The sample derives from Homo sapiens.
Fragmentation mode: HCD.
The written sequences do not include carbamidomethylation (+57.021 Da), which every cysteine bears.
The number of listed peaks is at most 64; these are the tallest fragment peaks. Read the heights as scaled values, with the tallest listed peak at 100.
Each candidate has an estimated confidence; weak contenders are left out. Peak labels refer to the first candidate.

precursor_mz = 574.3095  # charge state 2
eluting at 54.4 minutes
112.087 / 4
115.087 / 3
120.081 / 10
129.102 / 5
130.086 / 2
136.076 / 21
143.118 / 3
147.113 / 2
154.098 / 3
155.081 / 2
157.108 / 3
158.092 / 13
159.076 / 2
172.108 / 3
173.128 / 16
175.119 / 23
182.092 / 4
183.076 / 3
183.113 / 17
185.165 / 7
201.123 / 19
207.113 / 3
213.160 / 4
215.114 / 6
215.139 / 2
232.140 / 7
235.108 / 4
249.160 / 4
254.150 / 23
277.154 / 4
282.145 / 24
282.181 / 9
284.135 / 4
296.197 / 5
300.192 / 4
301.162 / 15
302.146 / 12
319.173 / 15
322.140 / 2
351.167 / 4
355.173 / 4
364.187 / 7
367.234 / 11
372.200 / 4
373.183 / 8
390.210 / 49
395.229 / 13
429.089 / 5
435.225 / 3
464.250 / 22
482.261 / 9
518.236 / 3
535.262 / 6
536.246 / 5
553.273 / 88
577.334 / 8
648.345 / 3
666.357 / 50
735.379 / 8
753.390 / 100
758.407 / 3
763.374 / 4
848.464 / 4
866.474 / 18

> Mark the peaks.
[(112.087, "imm. R-NH3"), (136.076, "imm. Y"), (155.081, "a2"), (157.108, "y1-H2O"), (158.092, "y1-NH3"), (159.076, "int AS"), (173.128, "int LS-CO"), (175.119, "y1"), (183.076, "b2"), (183.113, "int LS-H2O"), (185.165, "int VL-CO"), (201.123, "int LS"), (207.113, "int YA-CO"), (213.160, "int VL"), (215.114, "y2-NH3"), (232.140, "y2"), (235.108, "int YA"), (249.160, "int LY-CO"), (254.150, "a3"), (277.154, "int LY"), (282.145, "b3"), (282.181, "int VLS-H2O"), (300.192, "int VLS"), (301.162, "y3-H2O"), (302.146, "y3-NH3"), (319.173, "y3"), (322.140, "int YAS"), (364.187, "int SLY"), (367.234, "a4"), (372.200, "y4-H2O"), (373.183, "y4-NH3"), (390.210, "y4"), (395.229, "b4"), (435.225, "int SLYA"), (464.250, "b5-H2O"), (482.261, "b5"), (535.262, "y5-H2O"), (536.246, "y5-NH3"), (553.273, "y5"), (577.334, "b6-H2O"), (648.345, "y6-H2O"), (666.357, "y6"), (735.379, "y7-H2O"), (753.390, "y7"), (758.407, "b7"), (848.464, "y8-H2O"), (866.474, "y8")]

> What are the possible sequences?
[Gln->pyro-Glu]-QAVLSLYASGR
Probability: 99%

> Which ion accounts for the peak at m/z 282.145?
Identity of m/z 282.145: b3 - the first 3 residues (QAV), charge 1+.

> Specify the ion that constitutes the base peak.
m/z 753.390 is due to y7, that is, the last 7 residues (SLYASGR), charge 1+.

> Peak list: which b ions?
b2, b3, b4, b5 and b7.